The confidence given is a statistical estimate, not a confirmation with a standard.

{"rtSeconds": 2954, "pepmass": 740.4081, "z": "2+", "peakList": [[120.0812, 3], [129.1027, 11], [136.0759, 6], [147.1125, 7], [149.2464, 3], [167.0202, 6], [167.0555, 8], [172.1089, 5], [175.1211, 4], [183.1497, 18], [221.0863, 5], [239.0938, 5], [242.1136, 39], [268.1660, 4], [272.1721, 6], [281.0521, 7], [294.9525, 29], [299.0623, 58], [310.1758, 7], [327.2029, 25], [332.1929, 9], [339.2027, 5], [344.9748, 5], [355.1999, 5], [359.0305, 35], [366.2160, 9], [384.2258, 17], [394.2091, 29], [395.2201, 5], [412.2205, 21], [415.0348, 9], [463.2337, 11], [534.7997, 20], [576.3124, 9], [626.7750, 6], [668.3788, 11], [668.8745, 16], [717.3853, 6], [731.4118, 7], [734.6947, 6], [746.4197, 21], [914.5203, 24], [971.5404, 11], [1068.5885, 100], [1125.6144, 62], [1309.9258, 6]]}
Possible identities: {"SGPLGPGPAGLLMGQK": "99%"}
Modified residues: none
Molecular formula: C65H110N18O19S
Matched intensity: 64%
Bond coverage: 11 of 15
Taxon: Homo sapiens
Fragment matches:
mz,ion
129.1027,y1-H2O
147.1125,y1
242.1136,b3
268.1660,int(GPL)
327.2029,a4
332.1929,y3
339.2027,int(PAGL)
355.1999,b4
384.2258,a5
394.2091,b5-H2O
412.2205,b5
463.2337,y4
534.7997,y11^2+
576.3124,y5
668.3788,y14^2+
668.8745,y14^2+ 13C
731.4118,parent-H2O^2+
746.4197,y7
914.5203,y9
971.5404,y10
1068.5885,y11
1125.6144,y12

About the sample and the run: The material is from Homo sapiens. The fragmentation method was HCD.